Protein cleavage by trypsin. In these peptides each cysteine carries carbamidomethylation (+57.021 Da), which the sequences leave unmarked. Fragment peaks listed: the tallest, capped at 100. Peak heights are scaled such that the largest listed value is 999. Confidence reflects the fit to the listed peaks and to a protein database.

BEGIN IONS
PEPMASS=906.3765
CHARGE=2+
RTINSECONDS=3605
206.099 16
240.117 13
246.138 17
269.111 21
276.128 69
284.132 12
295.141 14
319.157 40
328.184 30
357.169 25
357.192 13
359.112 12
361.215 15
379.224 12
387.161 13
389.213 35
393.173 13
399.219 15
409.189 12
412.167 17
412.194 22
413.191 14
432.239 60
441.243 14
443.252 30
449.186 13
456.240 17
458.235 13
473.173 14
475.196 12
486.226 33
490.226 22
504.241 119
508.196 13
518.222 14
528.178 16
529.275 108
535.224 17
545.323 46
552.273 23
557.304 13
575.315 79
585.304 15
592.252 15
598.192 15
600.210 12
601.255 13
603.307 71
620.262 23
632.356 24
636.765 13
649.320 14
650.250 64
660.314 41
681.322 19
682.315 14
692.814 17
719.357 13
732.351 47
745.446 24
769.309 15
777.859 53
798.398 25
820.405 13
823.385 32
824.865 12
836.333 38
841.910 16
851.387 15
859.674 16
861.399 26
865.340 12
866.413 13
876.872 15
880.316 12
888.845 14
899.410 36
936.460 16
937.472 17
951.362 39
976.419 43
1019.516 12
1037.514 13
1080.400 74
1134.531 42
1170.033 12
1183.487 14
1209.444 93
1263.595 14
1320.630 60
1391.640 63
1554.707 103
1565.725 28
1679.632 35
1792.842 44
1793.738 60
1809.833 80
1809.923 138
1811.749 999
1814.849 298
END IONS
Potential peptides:
1. FGALDVEEDWDCEAR, probability 0.99
Theoretical neutral mass: 1810.7468 Da; Error: -4.6 ppm; Backbone bonds with an ion: 9 of 14; Residues whose order the peaks leave open: F1-A3, C12-R15
Fragment ions: 535.224 y4, 650.250 y5, 836.333 y6, 951.362 y7, 1080.400 y8, 1209.444 y9, 276.128 b3, 389.213 b4, 504.241 b5, 603.307 b6, 732.351 b7, 861.399 b8, 976.419 b9, 357.192 y3-H2O, 486.226 b5-H2O, 585.304 b6-H2O, 575.315 a6, 1811.749 p